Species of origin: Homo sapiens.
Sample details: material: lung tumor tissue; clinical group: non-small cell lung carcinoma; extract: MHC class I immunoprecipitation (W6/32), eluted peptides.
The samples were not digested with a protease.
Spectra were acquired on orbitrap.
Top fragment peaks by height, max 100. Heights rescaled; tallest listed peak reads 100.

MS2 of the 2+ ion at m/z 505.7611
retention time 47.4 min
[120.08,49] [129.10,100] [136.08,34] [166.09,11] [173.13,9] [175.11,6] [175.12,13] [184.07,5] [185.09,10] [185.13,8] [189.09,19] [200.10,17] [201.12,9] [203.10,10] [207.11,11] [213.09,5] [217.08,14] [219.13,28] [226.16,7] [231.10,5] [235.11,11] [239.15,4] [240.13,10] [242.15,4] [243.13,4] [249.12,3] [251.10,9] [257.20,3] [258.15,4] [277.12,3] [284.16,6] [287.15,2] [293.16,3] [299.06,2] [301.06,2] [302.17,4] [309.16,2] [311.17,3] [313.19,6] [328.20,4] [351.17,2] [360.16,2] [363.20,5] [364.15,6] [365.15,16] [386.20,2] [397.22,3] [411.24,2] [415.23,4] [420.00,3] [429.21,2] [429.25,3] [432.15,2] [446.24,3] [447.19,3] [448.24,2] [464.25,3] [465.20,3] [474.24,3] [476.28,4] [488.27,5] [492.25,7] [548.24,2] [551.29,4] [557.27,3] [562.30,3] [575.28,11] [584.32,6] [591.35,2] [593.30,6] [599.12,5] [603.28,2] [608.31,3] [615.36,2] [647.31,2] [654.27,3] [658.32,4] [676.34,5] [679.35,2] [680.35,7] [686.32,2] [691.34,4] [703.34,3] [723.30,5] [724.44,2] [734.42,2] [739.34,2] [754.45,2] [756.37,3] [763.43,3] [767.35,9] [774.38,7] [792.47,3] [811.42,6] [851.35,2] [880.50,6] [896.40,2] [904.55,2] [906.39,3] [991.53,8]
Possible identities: {"AQKSFETTV": "99%"}
Theoretical neutral mass: 1009.5080 Da
Mass error: -0.4 ppm
Intensity explained: 23%
Bonds covered: 6 of 8
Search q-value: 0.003
Taxon: Homo sapiens
Observed mass: 1009.508 Da
Stretches of unproven order: A1-Q2, T8-V9
What each peak is:
120.08	imm. F
200.10	b2
201.12	y2-H2O
219.13	y2
302.17	y3-H2O
311.17	b3-NH3
328.20	b3
363.20	int. KSF
364.15	int. SFE
397.22	b4-H2O
415.23	b4
465.20	int. SFET
492.25	int. KSFE
562.30	b5
691.34	b6
774.38	b7-H2O
811.42	y7